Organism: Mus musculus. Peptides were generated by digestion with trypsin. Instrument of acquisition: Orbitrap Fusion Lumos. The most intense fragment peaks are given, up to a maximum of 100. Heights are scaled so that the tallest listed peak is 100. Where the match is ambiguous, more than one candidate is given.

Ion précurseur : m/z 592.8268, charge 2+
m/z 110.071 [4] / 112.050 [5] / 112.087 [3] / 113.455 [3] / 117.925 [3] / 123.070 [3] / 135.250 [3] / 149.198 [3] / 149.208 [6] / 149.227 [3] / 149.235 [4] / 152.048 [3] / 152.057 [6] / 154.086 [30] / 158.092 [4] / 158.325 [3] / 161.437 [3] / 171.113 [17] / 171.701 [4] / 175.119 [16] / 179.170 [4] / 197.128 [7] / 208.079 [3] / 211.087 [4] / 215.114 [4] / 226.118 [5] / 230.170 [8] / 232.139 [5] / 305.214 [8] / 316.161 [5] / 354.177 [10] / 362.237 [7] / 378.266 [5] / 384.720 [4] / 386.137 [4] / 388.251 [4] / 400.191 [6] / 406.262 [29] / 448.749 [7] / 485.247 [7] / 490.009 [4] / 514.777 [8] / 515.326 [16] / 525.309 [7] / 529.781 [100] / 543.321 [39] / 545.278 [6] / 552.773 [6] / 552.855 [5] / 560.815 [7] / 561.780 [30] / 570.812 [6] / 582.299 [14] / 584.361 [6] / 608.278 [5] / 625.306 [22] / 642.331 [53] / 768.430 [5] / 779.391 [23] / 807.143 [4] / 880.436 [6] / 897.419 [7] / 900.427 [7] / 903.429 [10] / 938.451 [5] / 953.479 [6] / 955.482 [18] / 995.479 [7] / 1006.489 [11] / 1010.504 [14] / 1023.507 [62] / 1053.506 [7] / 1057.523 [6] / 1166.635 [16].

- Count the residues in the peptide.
  8 amino acid residues.

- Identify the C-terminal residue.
  R = arginine.

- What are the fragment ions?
    642.331 y_6
  543.321 b_2
  406.262 b_1
  779.391 y_7
  625.306 y_6-NH3
  175.119 y_1
  515.326 a_2
  354.177 int(PQQ)
  305.214 intact tag
  448.749 b_5++
  525.309 b_2-H2O
  400.191 y_4-NH3
  545.278 y_5
  768.430 b_4
  378.266 a_1
  232.139 y_2
  158.092 y_1-NH3
  384.720 b_4++
  215.114 y_2-NH3
  110.071 immonium H
  112.087 immonium R-NH3

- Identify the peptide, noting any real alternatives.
  (+304.21)-THPQQGGR
Match probability: 99%
Also possible: none

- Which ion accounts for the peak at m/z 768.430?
  Peak at m/z 768.430, assigned b_4: the first 4 residues (THPQ), charge 1+.